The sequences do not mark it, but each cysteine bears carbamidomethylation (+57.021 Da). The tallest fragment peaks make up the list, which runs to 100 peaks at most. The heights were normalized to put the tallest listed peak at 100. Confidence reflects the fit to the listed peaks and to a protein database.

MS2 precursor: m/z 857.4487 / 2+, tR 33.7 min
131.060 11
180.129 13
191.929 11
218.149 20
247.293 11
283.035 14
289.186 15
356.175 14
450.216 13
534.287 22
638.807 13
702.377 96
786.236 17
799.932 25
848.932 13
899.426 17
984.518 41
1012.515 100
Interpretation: DGRGASQNIIPASTGAAK
ID confidence: good
Matched intensity: 78% | Bond coverage: 6 of 17 | Protein's organism: Sparus aurata | Order not fixed by the main ion series: G2-I9, P11-A12, S13-G15, A17-K18
Fragment matches: {"218.15": "y(2)", "289.19": "y(3)", "534.29": "y(6)", "702.38": "y(8)", "799.93": "y(17)(2+)", "899.43": "b(9)", "450.22": "b(9)(2+)", "1012.52": "b(10)", "984.52": "a(10)", "848.93": "precursor-NH3(2+)"}

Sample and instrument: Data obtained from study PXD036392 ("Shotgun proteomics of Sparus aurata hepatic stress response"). This sample is of Sparus aurata origin. The sample: material: liver; trial: overcrowding; time: 54 days. Proteins were proteolysed with trypsin. Instrument for these spectra: Q Exactive.